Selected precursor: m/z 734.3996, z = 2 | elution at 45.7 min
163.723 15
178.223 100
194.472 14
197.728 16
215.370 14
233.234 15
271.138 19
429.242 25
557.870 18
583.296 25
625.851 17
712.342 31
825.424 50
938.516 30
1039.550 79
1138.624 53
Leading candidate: SK[+114.0429]VTLLEGDHVR 99%
Chemical formula: C62H106N20O21
Observed mass: 1466.785 Da
Order not fixed by the main ion series: S1-K2, G8-R12
Matched peaks: 429.242 = b3, 583.296 = y5, 712.342 = y6, 825.424 = y7, 938.516 = y8, 1039.550 = y9, 1138.624 = y10

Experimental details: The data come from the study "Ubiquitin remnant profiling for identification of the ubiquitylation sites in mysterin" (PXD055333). Sample: Homo sapiens. Sample details: strain: HEK293T; material: cells; genotype: mysterin ATPase mutant (K2426A/K2775A) overexpression; extract: K-ε-GG ubiquitin remnant peptide enrichment. Enzymatic digestion was performed using trypsin. Setup: Orbitrap Fusion Lumos, HCD.